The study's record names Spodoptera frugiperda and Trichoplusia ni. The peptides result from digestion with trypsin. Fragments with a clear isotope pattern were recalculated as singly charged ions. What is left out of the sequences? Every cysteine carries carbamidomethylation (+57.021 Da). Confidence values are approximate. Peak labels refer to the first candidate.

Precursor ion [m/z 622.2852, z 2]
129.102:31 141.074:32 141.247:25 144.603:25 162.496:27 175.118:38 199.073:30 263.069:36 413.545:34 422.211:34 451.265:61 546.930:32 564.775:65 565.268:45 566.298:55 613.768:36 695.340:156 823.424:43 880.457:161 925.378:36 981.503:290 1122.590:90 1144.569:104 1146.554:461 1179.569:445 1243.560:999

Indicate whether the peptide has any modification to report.
Modified: yes (oxidation on M2).

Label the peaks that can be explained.
- precursor, 1243.560
- y(8), 981.503
- y(7), 880.457
- y(5), 695.340
- y(9)^2, 564.775
- y(3), 451.265
- y(4), 566.298
- y(6), 823.424
- y(1), 175.118
- b(2), 263.069
- precursor-NH3^2, 613.768
- b(2)-CH4SO, 199.073

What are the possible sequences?
DM[+15.9949]TGKEDLYR [99%]

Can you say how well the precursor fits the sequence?
Error in ppm: +0.6 (calculated m/z 622.2848).

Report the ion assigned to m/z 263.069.
m/z 263.069 represents b(2), namely the first 2 residues (DM), charge 1+.

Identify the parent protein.
Coatomer subunit gamma (LOC118280356, A0A2H1WIN6, Spodoptera frugiperda), residues 112 to 121; number of other genes with the same peptide: 4.